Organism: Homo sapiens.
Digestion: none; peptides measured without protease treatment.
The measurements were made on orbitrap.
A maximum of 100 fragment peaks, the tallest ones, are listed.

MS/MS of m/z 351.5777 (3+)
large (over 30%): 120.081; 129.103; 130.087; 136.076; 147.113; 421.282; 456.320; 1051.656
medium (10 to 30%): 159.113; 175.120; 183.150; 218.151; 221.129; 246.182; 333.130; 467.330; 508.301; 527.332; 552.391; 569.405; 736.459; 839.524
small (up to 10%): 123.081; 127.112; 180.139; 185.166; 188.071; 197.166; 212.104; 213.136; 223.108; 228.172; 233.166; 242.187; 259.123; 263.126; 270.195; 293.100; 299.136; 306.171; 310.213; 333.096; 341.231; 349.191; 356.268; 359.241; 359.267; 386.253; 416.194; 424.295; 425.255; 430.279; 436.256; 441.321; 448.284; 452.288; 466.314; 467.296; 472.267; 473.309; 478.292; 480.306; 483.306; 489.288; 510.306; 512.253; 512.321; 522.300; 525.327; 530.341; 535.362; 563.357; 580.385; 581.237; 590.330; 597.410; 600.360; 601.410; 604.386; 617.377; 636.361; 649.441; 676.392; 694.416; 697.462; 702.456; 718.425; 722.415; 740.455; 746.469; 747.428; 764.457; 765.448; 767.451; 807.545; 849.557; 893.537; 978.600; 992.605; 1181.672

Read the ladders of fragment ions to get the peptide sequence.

With m/z 351.5777 and charge 3+, the precursor has a neutral mass of 1051.711 Da.

Here is the y series, read from the C-terminus and starting from water plus a proton (19.018):
y1 147.113: +128.095 = K
y2 246.182: +99.069 = V
y3 359.267: +113.085 = L/I
y4 456.320: +97.053 = P
y5 569.405: +113.085 = L/I
y6 697.462: +128.057 = Q
Subtracting the last y ion from MH+: 355.26 = an unassigned stretch

We read the b series from the N-terminus, starting from a proton (1.007):
b2 228.172: +227.165 = a gap (could be K + V, in either order)
b3 356.268: +128.096 = K
b5 597.410: +241.142 = a gap (could be L/I + Q, in either order)
b7 807.545: +210.135 = a gap (could be L/I + P, in either order)
The whole peptide (MH+ - H2O) lies 227.16 above the last b ion, matching a gap (could be K + V, in either order)

Putting the steps together: [227.165]KQLPLVK. This is not a full sequence. L = Leu or Ile.

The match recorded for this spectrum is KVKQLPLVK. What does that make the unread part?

The gap of 227.165 is KV, calculated 227.163.
Peptide mass: 1051.712 Da (calculated).

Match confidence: 99%
Labelled peaks: 147.11: y1 +K, 246.18: y2 +V, 359.27: y3 +L, 180.14: y3++, 456.32: y4 +P, 569.41: y5 +L, 697.46: y6 +Q, 228.17: b2 +KV, 356.27: b3 +K, 597.41: b5 +QL, 807.55: b7 +PL, 129.10: y1-H2O, 130.09: y1-NH3, 466.31: b4-H2O, 467.30: b4-NH3, 580.39: b5-NH3